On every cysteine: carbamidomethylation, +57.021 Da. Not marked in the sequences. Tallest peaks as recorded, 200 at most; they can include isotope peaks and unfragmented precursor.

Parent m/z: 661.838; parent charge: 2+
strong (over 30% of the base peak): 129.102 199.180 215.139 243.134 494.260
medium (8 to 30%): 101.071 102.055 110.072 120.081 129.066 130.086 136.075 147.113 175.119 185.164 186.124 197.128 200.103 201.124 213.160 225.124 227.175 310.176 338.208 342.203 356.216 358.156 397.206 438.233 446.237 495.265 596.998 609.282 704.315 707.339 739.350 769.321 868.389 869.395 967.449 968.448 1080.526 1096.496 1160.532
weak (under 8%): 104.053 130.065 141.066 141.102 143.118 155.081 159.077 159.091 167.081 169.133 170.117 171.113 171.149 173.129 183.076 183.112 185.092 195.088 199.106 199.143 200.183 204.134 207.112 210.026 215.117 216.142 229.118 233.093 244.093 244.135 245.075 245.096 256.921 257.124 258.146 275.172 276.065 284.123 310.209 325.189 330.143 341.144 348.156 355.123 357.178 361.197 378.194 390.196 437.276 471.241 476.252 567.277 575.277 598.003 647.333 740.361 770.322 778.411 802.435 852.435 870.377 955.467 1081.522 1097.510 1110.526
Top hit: EIIVVCDPSYK
Conf.: 0.99
Calculated monoisotopic mass: 1321.6588 Da | Explained intensity: 57% | Taxon: Glycine max | Residues the ladder does not order: E1-I2
Fragment assignments:
- 147.11: y1
- 310.18: y2
- 397.21: y3
- 494.26: y4
- 609.28: y5
- 769.32: y6
- 868.39: y7
- 967.45: y8
- 1080.53: y9
- 243.13: b2
- 356.22: b3
- 129.10: y1-H2O
- 130.09: y1-NH3
- 476.25: y4-H2O
- 225.12: b2-H2O
- 338.21: b3-H2O
- 437.28: b4-H2O
- 102.06: a1
- 215.14: a2
- 167.08: int(PS-H2O)
- 171.15: int(VV-CO)
- 185.09: int(PS)
- 185.16: int(IV-CO)
- 199.14: int(VV)
- 213.16: int(IV)
- 276.07: int(CD)
- 330.14: int(PSY-H2O)
- 348.16: int(PSY)
- 136.08: Imm-Y
- 216.14: a2 isotope
- 244.14: b2 isotope
- 495.27: y4 isotope
- 770.32: y6 isotope
- 869.40: y7 isotope
- 968.45: y8 isotope
- 1081.52: y9 isotope
Probably co-isolated: IIDEIATEYAGK [z=2] - y2 204.13, b2 227.18, y3 275.17, b3 342.20, y4 438.23, b4 471.24, y5 567.28

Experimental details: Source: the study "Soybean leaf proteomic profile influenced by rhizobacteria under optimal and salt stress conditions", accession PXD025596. Sample species: Glycine max. Conditions of this sample: material: leaf; setting: growth chamber, vermiculite; time: 28 days after planting. Digestion of the proteins employed trypsin. The experiment used Q Exactive HF as its mass spectrometer.